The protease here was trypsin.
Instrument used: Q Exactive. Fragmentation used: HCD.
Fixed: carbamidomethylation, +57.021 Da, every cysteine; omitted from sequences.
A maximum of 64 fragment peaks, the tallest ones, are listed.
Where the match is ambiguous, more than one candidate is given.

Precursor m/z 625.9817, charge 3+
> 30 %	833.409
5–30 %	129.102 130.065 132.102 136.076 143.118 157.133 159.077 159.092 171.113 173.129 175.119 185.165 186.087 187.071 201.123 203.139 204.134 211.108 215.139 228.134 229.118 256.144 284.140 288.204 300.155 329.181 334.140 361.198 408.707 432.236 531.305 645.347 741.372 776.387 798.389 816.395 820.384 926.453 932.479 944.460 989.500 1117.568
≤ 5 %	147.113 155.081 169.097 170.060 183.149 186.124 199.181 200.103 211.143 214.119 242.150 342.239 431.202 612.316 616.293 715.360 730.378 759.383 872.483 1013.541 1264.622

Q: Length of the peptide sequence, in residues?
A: Length: 17 residues.

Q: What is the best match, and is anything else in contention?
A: VQTPWFGAGVGMNVAWR
Conf.: almost certain

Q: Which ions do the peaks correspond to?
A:
VA-CO internal 143.118
imm. W 159.092
VA internal 171.113
y1 175.119
GAG internal 186.087
NV-CO internal 186.124
b2-NH3 211.108
NV internal 214.119
b2 228.134
PW-CO internal 256.144
PW internal 284.140
b3 329.181
y2 361.198
y3 432.236
y4 531.305
b5 612.316
y5 645.347
b6-H2O 741.372
b6 759.383
y6 776.387
b7-H2O 798.389
b7 816.395
y7 833.409
b9-H2O 926.453
y8 932.479
b9 944.460
y9 989.500
y11 1117.568
y12 1264.622

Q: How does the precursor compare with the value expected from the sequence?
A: The expected m/z is 625.9823, making the error -0.9 ppm.